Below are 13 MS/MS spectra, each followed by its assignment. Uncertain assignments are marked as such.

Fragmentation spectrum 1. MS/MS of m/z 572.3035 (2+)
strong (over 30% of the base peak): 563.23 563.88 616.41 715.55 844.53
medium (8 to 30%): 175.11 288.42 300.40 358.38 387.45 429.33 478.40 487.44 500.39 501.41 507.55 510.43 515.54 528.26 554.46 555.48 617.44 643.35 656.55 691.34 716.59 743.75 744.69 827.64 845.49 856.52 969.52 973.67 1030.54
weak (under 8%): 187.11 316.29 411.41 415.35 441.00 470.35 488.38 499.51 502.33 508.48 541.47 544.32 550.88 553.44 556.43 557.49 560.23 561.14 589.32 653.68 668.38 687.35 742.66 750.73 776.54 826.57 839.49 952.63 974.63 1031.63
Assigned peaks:
  175.11 y1 +R
  288.42 y2 +L
  387.45 y3 +V
  501.41 y4 +N
  616.41 y5 +D
  715.55 y6 +V
  358.38 y6^2
  844.53 y7 +E
  973.67 y8 +E
  487.44 y8^2
  1030.54 y9 +G
  300.40 b3 +LGE
  429.33 b4 +E
  528.26 b5 +V
  643.35 b6 +D
  856.52 b8 +NV
  969.52 b9 +L
  826.57 y7-18
  411.41 b4-18
  510.43 b5-18
  839.49 b8-17
  952.63 b9-17
  500.39 a5
  563.23 precursor-18^2
  502.33 y4 M+1
  617.44 y5 M+1
  716.59 y6 M+1
  845.49 y7 M+1
  974.63 y8 M+1
  1031.63 y9 M+1
Assignment: LGEEVDNVLR
ID confidence: very strong, 99%
Molecular formula: C48H82N14O18 | Precursor error: -0.6 ppm | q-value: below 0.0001

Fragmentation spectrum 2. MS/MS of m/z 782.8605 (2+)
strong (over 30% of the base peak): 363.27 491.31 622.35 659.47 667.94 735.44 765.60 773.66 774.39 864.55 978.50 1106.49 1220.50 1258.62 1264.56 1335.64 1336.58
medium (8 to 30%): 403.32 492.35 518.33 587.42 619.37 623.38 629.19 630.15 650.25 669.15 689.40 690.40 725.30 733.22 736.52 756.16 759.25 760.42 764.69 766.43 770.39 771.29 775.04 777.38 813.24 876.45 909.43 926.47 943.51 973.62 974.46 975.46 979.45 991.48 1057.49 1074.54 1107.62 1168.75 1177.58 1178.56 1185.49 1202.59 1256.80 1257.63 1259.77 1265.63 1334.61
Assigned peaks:
  403.32 y3 +IDR
  518.33 y4 +D
  619.37 y5 +T
  690.40 y6 +A
  777.38 y7 +S
  876.45 y8 +V
  991.48 y9 +D
  1106.49 y10 +D
  1177.58 y11 +A
  1264.56 y12 +S
  1335.64 y13 +A
  689.40 b7
  974.46 y9-17
  770.39 b8-18
  1257.63 b13-18
  773.66 precursor-18^2
  1107.62 y10 M+1
  1178.56 y11 M+1
  1265.63 y12 M+1
  1336.58 y13 M+1
Assignment: TQASADDVSATDIDR
ID confidence: very strong, 99%
Molecular formula: C61H101N19O29 | Precursor error: +3.3 ppm | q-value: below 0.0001

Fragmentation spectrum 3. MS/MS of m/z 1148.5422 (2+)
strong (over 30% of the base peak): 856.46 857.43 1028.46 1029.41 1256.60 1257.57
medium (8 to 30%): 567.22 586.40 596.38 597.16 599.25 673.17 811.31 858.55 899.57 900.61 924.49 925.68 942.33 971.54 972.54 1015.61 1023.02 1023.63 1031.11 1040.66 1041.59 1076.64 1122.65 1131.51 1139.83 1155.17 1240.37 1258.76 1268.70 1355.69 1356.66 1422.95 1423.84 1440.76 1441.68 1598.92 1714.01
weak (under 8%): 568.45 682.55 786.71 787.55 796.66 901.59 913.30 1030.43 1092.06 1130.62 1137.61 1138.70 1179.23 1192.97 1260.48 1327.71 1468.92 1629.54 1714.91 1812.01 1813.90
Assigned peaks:
  596.38 y5
  856.46 y7 +PY
  971.54 y8 +D
  1028.46 y9 +G
  1256.60 y11 +DL
  1355.69 y12 +V
  1468.92 y13 +L
  1812.01 y16 +VDE
  1040.66 b9
  1268.70 b11 +DL
  1440.76 b13 +GD
  567.22 b5-17
  682.55 b6-17
  811.31 b7-17
  924.49 b8-17
  1023.63 b9-17
  1137.61 b10-18
  1138.70 b10-17
  1139.83 precursor-18^2
  857.43 y7 M+1
  1029.41 y9 M+1
  1041.59 b9 M+1
  1257.57 y11 M+1
  1356.66 y12 M+1
  1441.68 b13 M+1
Assignment: QQVEVDELVDLGDPYSGYNR
ID confidence: strong, 90%
Molecular formula: C99H150N26O37 | Precursor error: +1.9 ppm | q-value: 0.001

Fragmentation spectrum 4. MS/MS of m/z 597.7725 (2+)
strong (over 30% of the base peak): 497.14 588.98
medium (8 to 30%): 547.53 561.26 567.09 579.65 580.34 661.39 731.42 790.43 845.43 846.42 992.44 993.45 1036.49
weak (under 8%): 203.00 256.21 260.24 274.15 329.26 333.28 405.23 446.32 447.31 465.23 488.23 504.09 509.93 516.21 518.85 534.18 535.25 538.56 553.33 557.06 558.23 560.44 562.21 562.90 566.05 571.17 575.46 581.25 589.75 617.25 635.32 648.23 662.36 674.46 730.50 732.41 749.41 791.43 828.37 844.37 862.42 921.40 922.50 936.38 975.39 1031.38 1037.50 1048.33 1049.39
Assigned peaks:
  333.28 y3 +GEK
  446.32 y4 +L
  547.53 y5 +T
  661.39 y6 +N
  790.43 y7 +E
  921.40 y8 +M
  1036.49 y9 +D
  518.85 y9^2
  274.15 b3 +ASD
  405.23 b4 +M
  534.18 b5 +E
  648.23 b6 +N
  749.41 b7 +T
  862.42 b8 +L
  1048.33 b10 +GE
  256.21 b3-18
  516.21 b5-18
  731.42 b7-18
  844.37 b8-18
  845.43 b8-17
  1031.38 b10-17
  588.98 precursor-18^2
  447.31 y4 M+1
  535.25 b5 M+1
  662.36 y6 M+1
  791.43 y7 M+1
  922.50 y8 M+1
  1037.50 y9 M+1
  1049.39 b10 M+1
Assignment: ASDMENTLGEK
ID confidence: strong, 90%
Molecular formula: C47H79N13O21S | Precursor error: +5.9 ppm | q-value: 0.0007

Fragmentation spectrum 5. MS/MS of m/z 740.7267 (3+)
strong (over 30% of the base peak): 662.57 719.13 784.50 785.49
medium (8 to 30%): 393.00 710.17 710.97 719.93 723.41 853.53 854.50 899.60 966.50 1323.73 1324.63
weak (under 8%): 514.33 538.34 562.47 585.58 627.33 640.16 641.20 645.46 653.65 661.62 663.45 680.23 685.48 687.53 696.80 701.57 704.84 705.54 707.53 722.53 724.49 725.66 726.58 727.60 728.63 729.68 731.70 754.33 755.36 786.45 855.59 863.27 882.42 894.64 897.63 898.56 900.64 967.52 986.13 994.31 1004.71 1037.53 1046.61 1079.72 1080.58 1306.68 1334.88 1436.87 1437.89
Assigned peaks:
  687.53 y7
  784.50 y8 +P
  393.00 y8^2
  897.63 y9 +L
  661.62 y12^2 +FNY
  685.48 b6
  899.60 b8 +TI
  1046.61 b9 +F
  1323.73 b11 +NY
  662.57 b11^2
  1436.87 b12 +L
  719.13 b12^2
  994.31 b18^2
  710.17 b12-18^2
  785.49 y8 M+1
  900.64 b8 M+1
  1324.63 b11 M+1
  1437.89 b12 M+1
Assignment: SLNQNQTIFNYLPGPVSISK
ID confidence: strong, 90%
Molecular formula: C100H158N26O31 | Precursor error: -0.2 ppm | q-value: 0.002

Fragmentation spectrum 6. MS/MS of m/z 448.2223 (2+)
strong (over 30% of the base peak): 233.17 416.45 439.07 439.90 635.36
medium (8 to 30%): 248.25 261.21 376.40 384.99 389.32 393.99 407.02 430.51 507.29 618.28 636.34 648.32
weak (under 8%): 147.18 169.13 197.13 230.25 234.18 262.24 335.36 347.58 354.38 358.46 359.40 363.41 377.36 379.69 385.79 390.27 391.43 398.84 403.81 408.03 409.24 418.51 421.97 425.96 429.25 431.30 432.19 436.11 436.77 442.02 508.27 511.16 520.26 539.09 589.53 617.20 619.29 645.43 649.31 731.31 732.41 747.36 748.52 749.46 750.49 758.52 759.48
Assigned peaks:
  147.18 y1 +K
  248.25 y2 +T
  376.40 y3 +Q
  507.29 y4 +M
  635.36 y5 +Q
  748.52 y6 +I
  261.21 b2 +M[+15.9949]I
  389.32 b3 +Q
  520.26 b4 +M
  648.32 b5 +Q
  749.46 b6 +T
  618.28 y5-17
  233.17 a2
  439.07 precursor-18^2
  377.36 y3 M+1
  390.27 b3 M+1
  508.27 y4 M+1
  619.29 y5-17 M+1
  636.34 y5 M+1
  649.31 b5 M+1
  750.49 b6 M+1
Assignment: M[+15.9949]IQMQTK
ID confidence: very strong, 99%
Molecular formula: C36H66N10O12S2 | Precursor error: -0.3 ppm | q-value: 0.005

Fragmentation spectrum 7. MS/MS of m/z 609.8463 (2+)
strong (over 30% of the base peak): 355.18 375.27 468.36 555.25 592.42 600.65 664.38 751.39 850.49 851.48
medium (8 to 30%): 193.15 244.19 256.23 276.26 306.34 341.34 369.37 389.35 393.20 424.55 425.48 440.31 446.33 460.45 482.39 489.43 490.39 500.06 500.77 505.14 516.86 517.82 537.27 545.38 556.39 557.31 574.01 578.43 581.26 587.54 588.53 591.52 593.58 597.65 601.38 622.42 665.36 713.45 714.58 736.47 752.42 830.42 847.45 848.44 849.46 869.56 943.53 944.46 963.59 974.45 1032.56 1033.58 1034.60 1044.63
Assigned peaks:
  276.26 y2 +TR
  389.35 y3 +L
  460.45 y4 +A
  664.38 y6 +GM[+15.9949]
  751.39 y7 +S
  850.49 y8 +V
  963.59 y9 +I
  482.39 y9^2
  1034.60 y10 +A
  517.82 y10^2
  256.23 b3 +ALA
  369.37 b4 +I
  468.36 b5 +V
  555.25 b6 +S
  830.42 b9 +GM[+15.9949]A
  943.53 b10 +L
  1044.63 b11 +T
  341.34 a4
  440.31 a5
  600.65 precursor-18^2
  556.39 b6 M+1
  665.36 y6 M+1
  752.42 y7 M+1
  851.48 y8 M+1
  944.46 b10 M+1
Assignment: ALAIVSGM[+15.9949]ALTR
ID confidence: very strong, 99%
Molecular formula: C52H95N15O16S | Precursor error: -1.8 ppm | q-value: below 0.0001

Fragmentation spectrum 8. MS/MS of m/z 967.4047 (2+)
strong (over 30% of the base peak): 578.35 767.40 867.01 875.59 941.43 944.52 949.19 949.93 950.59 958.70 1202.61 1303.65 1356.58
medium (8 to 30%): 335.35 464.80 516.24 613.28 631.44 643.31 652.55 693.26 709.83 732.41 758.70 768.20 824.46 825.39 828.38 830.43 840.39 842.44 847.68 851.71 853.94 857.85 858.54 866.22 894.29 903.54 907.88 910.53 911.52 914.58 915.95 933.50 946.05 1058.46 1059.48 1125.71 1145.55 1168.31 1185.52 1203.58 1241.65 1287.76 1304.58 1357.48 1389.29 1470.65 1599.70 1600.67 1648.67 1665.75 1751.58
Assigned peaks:
  335.35 y3 +TSK
  578.35 y5 +NE
  693.26 y6 +D
  830.43 y7 +H
  944.52 y8 +N
  1058.46 y9 +N
  1145.55 y10 +S
  1202.61 y11 +G
  1303.65 y12 +T
  652.55 y12^2
  709.83 y13^2 +D
  767.40 y14^2 +D
  1648.67 y15 +D
  875.59 y16^2 +T
  516.24 b5
  631.44 b6 +D
  732.41 b7 +T
  1241.65 b12
  1356.58 b13 +D
  1470.65 b14 +N
  1599.70 b15 +E
  1185.52 y11-17
  613.28 b6-18
  958.70 precursor-18^2
  1203.58 y11 M+1
  1304.58 y12 M+1
  1357.48 b13 M+1
  1600.67 b15 M+1
Assignment: LATDDDTGSNNHDNETSK
ID confidence: very strong, 99%
Molecular formula: C74H116N24O37 | Precursor error: +0.8 ppm | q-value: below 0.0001

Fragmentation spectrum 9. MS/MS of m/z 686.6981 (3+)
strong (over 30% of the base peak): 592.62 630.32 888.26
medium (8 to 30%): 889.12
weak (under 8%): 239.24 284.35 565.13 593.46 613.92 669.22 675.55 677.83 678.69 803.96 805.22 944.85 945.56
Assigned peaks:
  888.26 y16^2
  592.62 y16^3
  944.85 y17^2 +I
  630.32 y17^3
  284.35 b3 +AVI
  677.83 b13-18^2
Assignment: AVIPANINHPESEPMIIGR
ID confidence: weak, 60%
Other contenders: something unlisted, weak, 40%

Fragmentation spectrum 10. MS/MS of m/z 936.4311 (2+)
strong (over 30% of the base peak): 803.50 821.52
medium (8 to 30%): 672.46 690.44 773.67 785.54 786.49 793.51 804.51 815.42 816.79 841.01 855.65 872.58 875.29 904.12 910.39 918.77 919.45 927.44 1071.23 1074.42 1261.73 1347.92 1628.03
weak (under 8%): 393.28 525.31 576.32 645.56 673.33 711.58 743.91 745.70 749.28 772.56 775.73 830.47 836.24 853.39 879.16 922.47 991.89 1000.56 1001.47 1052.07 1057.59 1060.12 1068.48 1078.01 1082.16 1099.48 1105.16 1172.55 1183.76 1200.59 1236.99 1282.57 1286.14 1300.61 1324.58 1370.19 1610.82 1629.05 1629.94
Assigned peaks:
  855.65 y7
  1200.59 y10 +TDE
  1347.92 y11 +F
  525.31 b5
  672.46 b6 +F
  773.67 b7 +T
  1610.82 b14
  1183.76 y10-17
  1629.94 y14-18
  1000.56 b9-17
  1261.73 b11-17
  745.70 a7
  927.44 precursor-18^2
  673.33 b6 M+1
  1001.47 b9-17 M+1
Assignment: [-17.0265]-QITQAFTDENFQGFSR
ID confidence: strong, 90%
Molecular formula: C83H118N22O28 | Precursor error: -0.5 ppm | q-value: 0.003

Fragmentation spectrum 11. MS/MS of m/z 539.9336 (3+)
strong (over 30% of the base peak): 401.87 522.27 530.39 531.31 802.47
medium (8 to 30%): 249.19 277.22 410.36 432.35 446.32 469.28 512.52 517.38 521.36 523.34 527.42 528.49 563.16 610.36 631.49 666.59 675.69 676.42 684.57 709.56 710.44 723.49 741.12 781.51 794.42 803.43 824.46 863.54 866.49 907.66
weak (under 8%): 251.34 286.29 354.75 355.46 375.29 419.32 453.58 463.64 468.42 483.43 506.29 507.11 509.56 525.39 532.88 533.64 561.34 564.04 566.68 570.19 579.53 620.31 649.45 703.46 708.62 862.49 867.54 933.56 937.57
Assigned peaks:
  432.35 y3 +KER
  354.75 y5^2 +FE
  419.32 y6^2 +E
  620.31 y10^2
  684.57 y11^2 +Q
  741.12 y12^2 +L
  251.34 b2 +HL
  781.51 b7
  410.36 y6-18^2
Assignment: HLQLSSDEFEKER
ID confidence: very strong, 99%
Molecular formula: C69H108N20O25 | Precursor error: -0.3 ppm | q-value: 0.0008

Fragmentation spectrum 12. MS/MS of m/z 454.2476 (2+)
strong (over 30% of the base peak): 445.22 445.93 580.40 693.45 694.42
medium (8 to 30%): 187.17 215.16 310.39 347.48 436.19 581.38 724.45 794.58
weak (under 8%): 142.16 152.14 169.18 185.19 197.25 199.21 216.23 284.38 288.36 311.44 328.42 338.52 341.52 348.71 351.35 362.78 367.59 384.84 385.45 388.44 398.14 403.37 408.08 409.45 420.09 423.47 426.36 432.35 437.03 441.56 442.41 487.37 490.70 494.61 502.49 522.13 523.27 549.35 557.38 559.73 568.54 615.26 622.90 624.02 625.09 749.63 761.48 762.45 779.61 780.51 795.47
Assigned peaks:
  351.35 y3 +GFK
  523.27 y5 +GD
  580.40 y6 +G
  693.45 y7 +L
  347.48 y7^2
  794.58 y8 +T
  215.16 b2 +IT
  385.45 b4 +LG
  442.41 b5 +G
  761.48 b8 +DGF
  197.25 b2-18
  310.39 b3-18
  187.17 a2
  445.22 precursor-18^2
  581.38 y6 M+1
  694.42 y7 M+1
  795.47 y8 M+1
Assignment: ITLGGDGFK
ID confidence: very strong, 99%
Molecular formula: C41H66N10O13 | Precursor error: -0.5 ppm | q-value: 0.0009

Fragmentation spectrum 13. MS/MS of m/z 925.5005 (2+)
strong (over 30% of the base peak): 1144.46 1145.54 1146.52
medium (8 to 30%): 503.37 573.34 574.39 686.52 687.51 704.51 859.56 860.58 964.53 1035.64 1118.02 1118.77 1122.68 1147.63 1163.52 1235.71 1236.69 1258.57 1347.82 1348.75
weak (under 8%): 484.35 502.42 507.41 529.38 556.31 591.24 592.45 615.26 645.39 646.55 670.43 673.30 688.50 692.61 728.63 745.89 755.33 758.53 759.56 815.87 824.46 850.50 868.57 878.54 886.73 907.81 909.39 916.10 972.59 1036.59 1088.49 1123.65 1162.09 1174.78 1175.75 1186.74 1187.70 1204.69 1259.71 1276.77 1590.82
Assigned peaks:
  503.37 y4
  574.39 y5 +A
  687.51 y6 +I
  850.50 y7 +Y
  964.53 y8 +N
  1035.64 y9 +A
  1122.68 y10 +S
  1235.71 y11 +L
  1348.75 y12 +I
  502.42 b5
  615.26 b6 +I
  728.63 b7 +L
  1276.77 b12
  1347.82 b13 +A
  1590.82 b15 +NE
  556.31 y5-18
  670.43 y6-17
  484.35 b5-18
  868.57 b9-18
  1145.54 b11-18
  972.59 a10
  688.50 y6 M+1
  1036.59 y9 M+1
  1123.65 y10 M+1
  1146.52 b11-18 M+1
  1236.69 y11 M+1
Assignment: STEIAILSANYIANELK
ID confidence: very strong, 99%
Molecular formula: C82H136N20O28 | Precursor error: +1.7 ppm | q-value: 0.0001

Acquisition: The study covers Bathymodiolus thermophilus and Bathymodiolus azoricus. Recorded for this sample: material: gill tissue. Digest: trypsin. Fragment m/z values are accurate only to about 0.5.